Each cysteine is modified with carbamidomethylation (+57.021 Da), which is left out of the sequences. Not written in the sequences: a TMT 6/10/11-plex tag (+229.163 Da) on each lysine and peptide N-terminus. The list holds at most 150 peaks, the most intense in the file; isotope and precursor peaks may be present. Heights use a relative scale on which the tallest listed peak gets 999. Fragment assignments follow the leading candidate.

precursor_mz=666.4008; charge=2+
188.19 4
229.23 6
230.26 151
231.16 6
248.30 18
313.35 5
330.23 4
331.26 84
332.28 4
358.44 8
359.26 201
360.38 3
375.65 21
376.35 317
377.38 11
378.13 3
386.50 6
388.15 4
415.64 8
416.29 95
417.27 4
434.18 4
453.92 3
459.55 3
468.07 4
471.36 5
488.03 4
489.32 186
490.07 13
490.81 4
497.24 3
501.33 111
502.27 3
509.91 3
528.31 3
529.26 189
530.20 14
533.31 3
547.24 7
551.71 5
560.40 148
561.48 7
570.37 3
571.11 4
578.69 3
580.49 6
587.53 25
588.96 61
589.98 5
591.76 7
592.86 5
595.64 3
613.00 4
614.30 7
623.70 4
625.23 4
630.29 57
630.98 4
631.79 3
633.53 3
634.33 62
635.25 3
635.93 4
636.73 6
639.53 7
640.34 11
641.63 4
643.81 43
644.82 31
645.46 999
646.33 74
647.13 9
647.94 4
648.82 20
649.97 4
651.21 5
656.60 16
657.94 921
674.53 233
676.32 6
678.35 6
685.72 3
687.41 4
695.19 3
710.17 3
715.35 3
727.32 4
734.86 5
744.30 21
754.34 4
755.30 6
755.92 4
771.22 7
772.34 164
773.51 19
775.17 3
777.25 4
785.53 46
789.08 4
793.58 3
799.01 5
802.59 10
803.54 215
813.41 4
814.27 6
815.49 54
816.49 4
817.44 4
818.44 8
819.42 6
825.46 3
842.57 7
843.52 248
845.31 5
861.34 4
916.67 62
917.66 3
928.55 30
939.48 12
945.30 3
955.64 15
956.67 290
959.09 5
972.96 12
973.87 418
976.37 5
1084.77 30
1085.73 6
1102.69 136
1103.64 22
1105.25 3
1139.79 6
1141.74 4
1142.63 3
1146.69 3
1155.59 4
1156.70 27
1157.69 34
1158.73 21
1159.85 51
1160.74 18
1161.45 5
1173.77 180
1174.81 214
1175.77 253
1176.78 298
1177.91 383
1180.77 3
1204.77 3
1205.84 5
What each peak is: [(376.35, "y1 +K"), (489.32, "y2 +L"), (560.40, "y3 +A"), (674.53, "y4 +N"), (803.54, "y5 +E"), (916.67, "y6 +L"), (973.87, "y7 +G"), (359.26, "b1 +E"), (416.29, "b2 +G"), (529.26, "b3 +L"), (772.34, "b5 +EN"), (843.52, "b6 +A"), (956.67, "b7 +L"), (785.53, "y5-H2O"), (331.26, "a1"), (501.33, "a3"), (815.49, "a6"), (928.55, "a7"), (360.38, "b1+i"), (377.38, "y1+i"), (417.27, "b2+i"), (530.20, "b3+i"), (561.48, "y3+i"), (773.51, "b5+i"), (917.66, "y6+i")]
Best candidate: EGLENALK, 99%
Modified residues: only the fixed ones
Error: +0.6 ppm
Share of listed intensity explained: 40%
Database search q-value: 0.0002
Protein match: RRM domain-containing protein (PAPYR_2033, A0ABQ8UUN9)
Residues: 218-225
Species: Paratrimastix pyriformis

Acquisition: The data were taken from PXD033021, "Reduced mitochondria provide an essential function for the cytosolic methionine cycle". Origin (species): Paratrimastix pyriformis. Sample conditions: material: cells; tmt channels: differential centrifugation subcellular fractions (LOPIT). Digest: trypsin. Instrument = Orbitrap Fusion; fragmentation = CID. Fragments were measured at unit resolution, so match them within 0.5 m/z.